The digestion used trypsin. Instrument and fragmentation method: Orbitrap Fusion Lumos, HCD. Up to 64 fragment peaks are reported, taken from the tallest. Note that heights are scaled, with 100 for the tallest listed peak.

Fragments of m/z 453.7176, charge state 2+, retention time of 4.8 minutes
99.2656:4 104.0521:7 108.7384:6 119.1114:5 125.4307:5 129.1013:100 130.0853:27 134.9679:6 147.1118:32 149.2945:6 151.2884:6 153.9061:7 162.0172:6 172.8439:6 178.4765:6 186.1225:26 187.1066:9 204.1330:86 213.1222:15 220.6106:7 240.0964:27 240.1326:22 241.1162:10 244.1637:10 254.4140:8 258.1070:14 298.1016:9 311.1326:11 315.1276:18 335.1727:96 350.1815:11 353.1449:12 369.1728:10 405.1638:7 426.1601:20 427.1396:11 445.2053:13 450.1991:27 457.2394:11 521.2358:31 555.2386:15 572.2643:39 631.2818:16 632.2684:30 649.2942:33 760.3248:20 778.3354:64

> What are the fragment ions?
- 104.0521: Imm-M
- 129.1013: y1-H2O
- 130.0853: y1-NH3
- 147.1118: y1
- 186.1225: y2-H2O
- 187.1066: y2-NH3
- 204.1330: y2
- 220.6106: b4-NH3++
- 240.0964: internal EQ-H2O
- 240.1326: b2-H2O
- 241.1162: b2-NH3
- 258.1070: internal EQ
- 315.1276: internal QAD
- 335.1727: y3
- 369.1728: b3-NH3
- 445.2053: p-NH3++
- 450.1991: y4
- 457.2394: b4
- 521.2358: y5
- 555.2386: b5-NH3
- 572.2643: b5
- 631.2818: y6-H2O
- 632.2684: y6-NH3
- 649.2942: y6
- 760.3248: b7
- 778.3354: y7

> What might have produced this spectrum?
KEQADMGK
Certainty: 99%
Other contenders: nothing close

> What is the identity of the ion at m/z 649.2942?
m/z 649.2942 is labelled y6, which refers to the last 6 residues (QADMGK), charge 1+.

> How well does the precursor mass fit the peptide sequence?
Calculation gives m/z 453.7211, hence an error of -7.7 ppm.

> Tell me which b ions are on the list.
b4, b5 and b7.